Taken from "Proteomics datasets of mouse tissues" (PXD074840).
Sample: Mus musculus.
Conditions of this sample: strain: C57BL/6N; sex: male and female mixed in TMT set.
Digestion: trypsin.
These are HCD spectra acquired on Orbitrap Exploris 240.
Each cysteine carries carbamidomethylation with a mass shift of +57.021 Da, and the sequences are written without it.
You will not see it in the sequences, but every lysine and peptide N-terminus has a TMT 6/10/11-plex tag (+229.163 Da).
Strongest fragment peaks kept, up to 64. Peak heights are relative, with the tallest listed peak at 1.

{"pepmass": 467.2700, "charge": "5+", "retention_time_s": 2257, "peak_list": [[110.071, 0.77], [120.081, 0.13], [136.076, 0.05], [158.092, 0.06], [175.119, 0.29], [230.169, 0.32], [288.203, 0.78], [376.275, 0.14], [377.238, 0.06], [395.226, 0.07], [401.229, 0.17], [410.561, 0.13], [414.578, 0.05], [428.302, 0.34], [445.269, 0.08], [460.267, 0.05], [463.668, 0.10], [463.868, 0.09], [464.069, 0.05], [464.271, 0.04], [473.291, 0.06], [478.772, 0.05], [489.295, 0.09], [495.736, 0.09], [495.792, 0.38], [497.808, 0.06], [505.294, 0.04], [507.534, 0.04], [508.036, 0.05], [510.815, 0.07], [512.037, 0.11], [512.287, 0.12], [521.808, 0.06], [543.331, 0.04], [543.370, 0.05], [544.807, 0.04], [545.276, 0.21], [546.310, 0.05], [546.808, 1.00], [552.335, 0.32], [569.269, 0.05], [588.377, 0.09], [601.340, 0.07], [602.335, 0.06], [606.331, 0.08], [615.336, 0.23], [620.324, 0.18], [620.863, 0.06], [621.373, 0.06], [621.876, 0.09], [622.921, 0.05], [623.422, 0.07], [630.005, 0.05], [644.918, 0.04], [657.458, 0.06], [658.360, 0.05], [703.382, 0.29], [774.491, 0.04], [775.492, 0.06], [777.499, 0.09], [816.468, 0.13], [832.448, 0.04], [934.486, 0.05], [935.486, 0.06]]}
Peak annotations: 175.12 is y1 +R; 288.20 is y2 +L; 445.27 is y5++ +KED; 495.79 is y6++ +T; 552.34 is y7++ +L; 620.86 is y8++ +H; 377.24 is b1 +F; 505.29 is b3 +AG; 620.32 is b4 +D; 489.30 is b5++ +K; 546.81 is b6++ +D; 615.34 is b7++ +H; 410.56 is b7+++; 158.09 is y1-NH3; 543.33 is y7-H2O++; 606.33 is b7-H2O++; 463.67 is precursor-H2O^5; 463.87 is precursor-NH3^5; 473.29 is internal DK; 602.34 is internal KED; 703.38 is internal TKED; 110.07 is immonium H; 120.08 is immonium F; 230.17 is whole tag; 464.07 is precursor-NH3^5 M+1; 464.27 is precursor-NH3^5 M+2
Sequences that fit:
1. FAGDKDHLTKEDLR, probability 99%
Elemental formula: C95[13C]12H173N24[15N]3O30 | Calculated mass: 2331.3155 Da | Matched intensity: 66% | Protein match: Protein S100-A10 (S100a10, P08207) | Protein's organism: Mus musculus | Observed mass: 2331.314 Da | Residues whose order the peaks leave open: A2-G3, K10-D12